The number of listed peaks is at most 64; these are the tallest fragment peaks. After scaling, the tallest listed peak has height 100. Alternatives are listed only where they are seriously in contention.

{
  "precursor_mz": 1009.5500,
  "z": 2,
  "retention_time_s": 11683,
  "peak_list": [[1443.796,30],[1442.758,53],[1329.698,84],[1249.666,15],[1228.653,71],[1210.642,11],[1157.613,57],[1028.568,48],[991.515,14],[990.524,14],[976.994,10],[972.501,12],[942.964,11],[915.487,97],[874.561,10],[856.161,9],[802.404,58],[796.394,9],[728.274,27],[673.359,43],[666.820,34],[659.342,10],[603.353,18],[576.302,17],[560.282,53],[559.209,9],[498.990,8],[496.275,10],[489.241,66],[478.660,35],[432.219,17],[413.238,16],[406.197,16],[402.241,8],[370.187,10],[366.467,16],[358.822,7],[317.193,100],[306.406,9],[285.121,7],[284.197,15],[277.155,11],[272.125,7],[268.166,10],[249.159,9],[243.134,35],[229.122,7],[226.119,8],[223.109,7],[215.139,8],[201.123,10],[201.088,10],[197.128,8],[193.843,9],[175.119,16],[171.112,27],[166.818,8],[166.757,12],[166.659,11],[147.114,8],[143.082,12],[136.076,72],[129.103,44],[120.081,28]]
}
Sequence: AVLEYLTAEILELAGN(+0.98)AAR (confidence 0.99)
Modified residues: deamidation on N16; Molecular formula: C90H148N22O30; Theoretical neutral mass: 2017.0732 Da; Error: +6.1 ppm; Order not fixed by the main ion series: A1-V2
Fragment matches:
- 317.19: y3
- 915.49: y9
- 1329.70: y13
- 136.08: immonium Y
- 1228.65: y12
- 489.24: y5
- 802.40: y8
- 1157.61: y11
- 560.28: y6
- 1028.57: y10
- 673.36: y7
- 243.13: internal LE
- 171.11: b2
- 432.22: y4
- 576.30: b5
- 175.12: y1
- 413.24: b4
- 406.20: internal LEY
- 284.20: b3
- 143.08: internal AA
- 972.50: b9-H2O
- 1210.64: y12-H2O
- 277.16: internal YL
- 201.09: internal AE
- 249.16: internal YL-CO
- 215.14: internal LT
- 197.13: internal LT-H2O

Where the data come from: The analysed material came from Homo sapiens. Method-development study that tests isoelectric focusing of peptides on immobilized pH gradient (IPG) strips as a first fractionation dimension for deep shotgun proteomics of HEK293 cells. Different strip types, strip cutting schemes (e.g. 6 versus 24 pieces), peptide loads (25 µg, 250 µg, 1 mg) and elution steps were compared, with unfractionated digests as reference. Sample details: run type: fraction series; strain: HEK293; material: cells; dose: 25 µg peptide; fraction: 01. Precursor fragmentation: HCD.